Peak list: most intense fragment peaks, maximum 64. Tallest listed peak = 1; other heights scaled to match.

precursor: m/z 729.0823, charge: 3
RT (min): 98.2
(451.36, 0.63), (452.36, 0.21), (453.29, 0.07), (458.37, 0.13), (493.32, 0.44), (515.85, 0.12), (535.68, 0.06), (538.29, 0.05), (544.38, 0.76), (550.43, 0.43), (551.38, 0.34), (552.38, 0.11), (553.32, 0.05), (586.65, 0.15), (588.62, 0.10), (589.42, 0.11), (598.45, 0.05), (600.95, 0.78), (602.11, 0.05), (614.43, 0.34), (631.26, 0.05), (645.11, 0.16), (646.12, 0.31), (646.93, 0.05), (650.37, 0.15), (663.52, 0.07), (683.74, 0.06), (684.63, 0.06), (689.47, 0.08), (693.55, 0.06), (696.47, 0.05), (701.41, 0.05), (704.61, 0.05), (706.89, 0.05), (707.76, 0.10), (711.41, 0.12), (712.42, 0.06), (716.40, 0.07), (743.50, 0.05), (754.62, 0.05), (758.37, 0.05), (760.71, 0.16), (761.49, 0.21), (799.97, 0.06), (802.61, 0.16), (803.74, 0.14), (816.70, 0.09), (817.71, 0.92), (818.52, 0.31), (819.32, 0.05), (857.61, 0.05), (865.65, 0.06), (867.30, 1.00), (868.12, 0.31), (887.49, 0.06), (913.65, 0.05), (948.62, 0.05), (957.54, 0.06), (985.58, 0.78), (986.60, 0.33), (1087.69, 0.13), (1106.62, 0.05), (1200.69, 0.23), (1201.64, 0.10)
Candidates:
1. (tmtpro)-GDLVILDGIPTAGWLQGR - 0.90
Modified residues: a TMTpro tag on the N-terminus; Chemical formula: C93[13C]7H162N24[15N]2O28; Intensity explained: 28%; Species: Homo sapiens; Neutral mass: 2184.225 Da; Order not fixed by the main ion series: G1-V4, P10-A12, G13-L15, Q16-R18
Fragment ions: 716.40 = y6, 985.58 = y9, 493.32 = y9(2+), 689.47 = b4, 802.61 = b5, 458.37 = b6(2+), 515.85 = b7(2+), 1087.69 = b8, 1200.69 = b9, 600.95 = b9(2+), 913.65 = b15(2+), 986.60 = y9+i, 1201.64 = b9+i

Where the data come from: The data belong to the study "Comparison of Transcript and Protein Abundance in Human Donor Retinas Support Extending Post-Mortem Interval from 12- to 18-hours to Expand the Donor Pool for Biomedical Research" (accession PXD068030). Sampled organism(s): Homo sapiens. The sample: material: retina (macular punch inferior to fovea); mixed in multiplex: post-mortem interval 12 h and 18 h, 7 donors; fraction: high pH fraction 30% acetonitrile. enzyme=trypsin. MS2 spectra: CID, acquired on Orbitrap Eclipse. Fragment m/z values are accurate only to about 0.5.